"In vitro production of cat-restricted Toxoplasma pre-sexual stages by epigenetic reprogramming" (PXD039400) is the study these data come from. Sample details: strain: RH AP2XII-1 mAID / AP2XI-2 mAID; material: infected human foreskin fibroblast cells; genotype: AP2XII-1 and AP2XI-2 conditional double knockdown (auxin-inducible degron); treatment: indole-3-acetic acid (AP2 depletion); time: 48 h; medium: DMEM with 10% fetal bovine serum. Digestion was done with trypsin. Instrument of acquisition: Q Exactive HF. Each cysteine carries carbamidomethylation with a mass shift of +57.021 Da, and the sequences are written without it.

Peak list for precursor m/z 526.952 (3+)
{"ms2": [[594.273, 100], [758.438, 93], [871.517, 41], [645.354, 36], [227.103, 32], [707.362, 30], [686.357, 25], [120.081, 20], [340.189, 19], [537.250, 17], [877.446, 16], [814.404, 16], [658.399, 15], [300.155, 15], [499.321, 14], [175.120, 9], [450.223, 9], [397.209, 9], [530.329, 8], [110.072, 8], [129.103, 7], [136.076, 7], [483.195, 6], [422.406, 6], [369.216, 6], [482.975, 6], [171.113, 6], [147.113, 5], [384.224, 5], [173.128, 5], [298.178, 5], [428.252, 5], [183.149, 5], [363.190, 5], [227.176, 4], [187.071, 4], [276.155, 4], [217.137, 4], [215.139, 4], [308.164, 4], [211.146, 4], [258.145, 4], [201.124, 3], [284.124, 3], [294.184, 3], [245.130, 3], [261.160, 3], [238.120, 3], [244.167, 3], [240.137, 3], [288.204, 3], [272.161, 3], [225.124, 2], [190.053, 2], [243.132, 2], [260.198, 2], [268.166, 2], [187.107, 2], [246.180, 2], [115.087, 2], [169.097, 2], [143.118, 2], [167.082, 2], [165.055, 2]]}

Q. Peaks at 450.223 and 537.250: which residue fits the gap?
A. The separation is 87.027, consistent with serine (S) at residue mass 87.032.

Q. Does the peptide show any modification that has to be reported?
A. None.

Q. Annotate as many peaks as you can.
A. 120.08 is F immonium; 129.10 is y1-H2O; 147.11 is y1; 169.10 is b2-H2O; 187.11 is b2; 258.15 is y2-H2O; 272.16 is int. TGL; 276.16 is y2; 363.19 is y3; 369.22 is int. PTGL; 450.22 is y4; 537.25 is y5; 594.27 is y6; 707.36 is y7; 877.45 is y9

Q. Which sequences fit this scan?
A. VSPTGLFGLLGSSSEK (0.99)

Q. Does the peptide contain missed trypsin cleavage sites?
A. No, none.

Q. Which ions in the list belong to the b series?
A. b2.

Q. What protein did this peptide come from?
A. Glyceraldehyde-3-phosphate dehydrogenase (BN1205_016300, V5BMS8, Toxoplasma gondii), residues 626 to 641.